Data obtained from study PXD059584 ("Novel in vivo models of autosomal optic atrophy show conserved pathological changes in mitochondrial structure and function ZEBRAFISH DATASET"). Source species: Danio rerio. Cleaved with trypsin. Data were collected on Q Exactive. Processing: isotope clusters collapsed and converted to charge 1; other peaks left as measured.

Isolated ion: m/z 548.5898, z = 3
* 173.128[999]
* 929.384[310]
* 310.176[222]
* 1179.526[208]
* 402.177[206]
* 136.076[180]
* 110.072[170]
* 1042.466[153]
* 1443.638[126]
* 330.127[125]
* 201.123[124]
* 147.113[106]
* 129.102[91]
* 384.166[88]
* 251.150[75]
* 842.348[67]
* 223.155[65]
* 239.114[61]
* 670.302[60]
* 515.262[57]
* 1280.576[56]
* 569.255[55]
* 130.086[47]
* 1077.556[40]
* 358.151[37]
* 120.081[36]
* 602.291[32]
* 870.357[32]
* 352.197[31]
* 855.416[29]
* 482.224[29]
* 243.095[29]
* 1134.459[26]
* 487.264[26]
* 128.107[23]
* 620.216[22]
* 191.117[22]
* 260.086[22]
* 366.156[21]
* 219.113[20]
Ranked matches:
1. SLYTHISGDTSGDYK (confidence 99%)
Molecular formula: C71H106N18O27
Monoisotopic mass: 1642.7475 Da
Error: +0.1 ppm
Matched intensity: 88%
Bond coverage: 11 of 14
Protein's organism: Danio rerio
Order taken from the database: S1-L2, G8-D9, G12-D13
Peak assignments:
ion	m/z
imm(H)	110.072
y1-H2O	129.102
y1-NH3	130.086
imm(Y)	136.076
y1	147.113
a2	173.128
b2	201.123
int HI-CO	223.155
int TH	239.114
int HI	251.150
int SGD	260.086
y2	310.176
int THI	352.197
y7-H2O++	384.166
int YTH	402.177
y4	482.224
int LYTH	515.262
y5	569.255
b5	602.291
y6	670.302
y8	842.348
y9	929.384
y10	1042.466
y11	1179.526
y12	1280.576
y13	1443.638